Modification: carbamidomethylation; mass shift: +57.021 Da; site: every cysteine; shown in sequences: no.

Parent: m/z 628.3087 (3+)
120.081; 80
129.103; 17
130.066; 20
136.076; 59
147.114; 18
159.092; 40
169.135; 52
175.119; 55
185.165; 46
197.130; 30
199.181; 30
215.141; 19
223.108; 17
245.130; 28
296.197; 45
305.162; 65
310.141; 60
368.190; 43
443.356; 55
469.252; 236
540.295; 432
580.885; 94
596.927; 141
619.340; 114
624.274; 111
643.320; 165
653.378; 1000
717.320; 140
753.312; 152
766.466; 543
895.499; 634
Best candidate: YSNPPDWQEILAFFR
Chance of being right: 0.90
Runners-up: none in contention
Mods: none
Monoisotopic mass: 1881.9050 Da
Precursor mass error: -0.4 ppm
Share of listed intensity explained: 73%
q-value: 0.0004
Fragment matches:
120.081 imm. F
136.076 imm. Y
159.092 imm. W
175.119 y1
223.108 a2
305.162 y2-NH3
310.141 int(PPD)
469.252 y3
540.295 y4
624.274 int(PPDWQ)
653.378 y5
766.466 y6
895.499 y7

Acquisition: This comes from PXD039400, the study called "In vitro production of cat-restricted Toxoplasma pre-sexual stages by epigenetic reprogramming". Species in the dataset: Homo sapiens and Toxoplasma gondii RH. Conditions of this sample: strain: RH AP2XII-1 mAID / AP2XI-2 mAID; material: infected human foreskin fibroblast cells; genotype: AP2XII-1 and AP2XI-2 conditional double knockdown (auxin-inducible degron); treatment: indole-3-acetic acid (AP2 depletion); time: 48 h; medium: DMEM with 10% fetal bovine serum. Protein digestion was performed with trypsin. The measurements were made on Q Exactive HF.